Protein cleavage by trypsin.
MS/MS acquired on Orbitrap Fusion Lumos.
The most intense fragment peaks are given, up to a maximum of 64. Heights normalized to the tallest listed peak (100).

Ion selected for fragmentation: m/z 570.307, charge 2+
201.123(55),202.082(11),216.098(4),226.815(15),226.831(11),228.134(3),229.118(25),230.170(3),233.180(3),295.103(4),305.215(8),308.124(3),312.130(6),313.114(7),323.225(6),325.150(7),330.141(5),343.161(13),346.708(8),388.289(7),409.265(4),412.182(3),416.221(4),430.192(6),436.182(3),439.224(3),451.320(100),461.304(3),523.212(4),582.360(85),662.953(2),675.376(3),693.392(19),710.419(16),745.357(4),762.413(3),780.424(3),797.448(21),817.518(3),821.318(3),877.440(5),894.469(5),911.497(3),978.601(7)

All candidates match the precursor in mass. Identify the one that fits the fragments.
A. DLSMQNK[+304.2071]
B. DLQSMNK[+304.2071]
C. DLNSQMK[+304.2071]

Answer: C
The b and y ions that match come to 3 for A, 3 for B and 8 for C.

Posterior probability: 0.99
Peak annotations: 201.12 a2 | 202.08 internal NS | 216.10 internal SQ | 228.13 internal LN | 229.12 b2 | 305.22 tag ion | 312.13 internal NSQ-H2O | 325.15 b3-H2O | 330.14 internal NSQ | 343.16 b3 | 412.18 b4-H2O | 430.19 b4 | 451.32 y1 | 582.36 y2 | 693.39 y3-NH3 | 710.42 y3 | 780.42 y4-NH3 | 797.45 y4 | 894.47 y5-NH3 | 911.50 y5